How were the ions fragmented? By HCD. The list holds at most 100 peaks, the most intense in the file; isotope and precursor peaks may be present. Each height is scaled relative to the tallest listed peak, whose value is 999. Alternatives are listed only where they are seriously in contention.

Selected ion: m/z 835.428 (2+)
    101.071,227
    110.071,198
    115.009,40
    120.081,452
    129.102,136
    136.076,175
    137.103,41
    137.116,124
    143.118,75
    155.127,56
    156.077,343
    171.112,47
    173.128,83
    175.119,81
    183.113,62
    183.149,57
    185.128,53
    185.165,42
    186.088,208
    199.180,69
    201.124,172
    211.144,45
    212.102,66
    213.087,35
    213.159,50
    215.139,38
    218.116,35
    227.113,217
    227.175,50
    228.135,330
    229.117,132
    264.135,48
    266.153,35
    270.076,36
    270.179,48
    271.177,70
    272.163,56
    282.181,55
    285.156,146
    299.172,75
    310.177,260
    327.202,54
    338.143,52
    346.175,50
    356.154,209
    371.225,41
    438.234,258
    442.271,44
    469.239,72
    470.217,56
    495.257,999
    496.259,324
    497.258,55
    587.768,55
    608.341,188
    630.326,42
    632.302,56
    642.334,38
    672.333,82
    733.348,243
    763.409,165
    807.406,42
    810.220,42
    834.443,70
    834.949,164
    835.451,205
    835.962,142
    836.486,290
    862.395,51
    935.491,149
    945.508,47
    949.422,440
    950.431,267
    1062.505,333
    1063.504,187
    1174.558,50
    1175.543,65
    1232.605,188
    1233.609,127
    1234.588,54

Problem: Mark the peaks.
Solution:
156.077	y1 +H
227.113	y2 +A
356.154	y3 +E
469.239	y4 +L
632.302	y5 +Y
733.348	y6 +T
862.395	y7 +E
949.422	y8 +S
1062.505	y9 +L
1232.605	y11 +GL
310.177	b3 +[Gln->pyro-Glu]-QVV
438.234	b4 +Q
495.257	b5 +G
608.341	b6 +L
338.143	y3-H2O
672.333	y12-NH3 2+
183.113	a2
282.181	a3
143.118	internal-GL-CO
171.112	internal-GL
173.128	internal-LS-CO
186.088	internal-QG
199.180	internal-LL-CO
201.124	internal-LS
227.175	internal-LL
228.135	internal-VQ
285.156	internal-VQG
299.172	internal-QGL
327.202	internal-VVQ
371.225	internal-GLLS
101.071	imm Q
110.071	imm H
136.076	imm Y
496.259	b5 isotope
497.258	b5 2nd isotope
950.431	y8 isotope
1063.504	y9 isotope
1233.609	y11 isotope

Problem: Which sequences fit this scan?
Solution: [Gln->pyro-Glu]-QVVQGLLSETYLEAH 99%

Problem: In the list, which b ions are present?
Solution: b3, b4, b5 and b6.

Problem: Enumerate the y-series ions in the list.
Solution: y1, y2, y3, y4, y5, y6, y7, y8, y9 and y11.

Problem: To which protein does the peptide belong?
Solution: DNA replication licensing factor MCM7 (MCM7, P33993), residues 287 to 301.

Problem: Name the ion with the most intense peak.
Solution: Assignment for m/z 495.257: b5, i.e. the first 5 residues (QVVQG), charge 1+.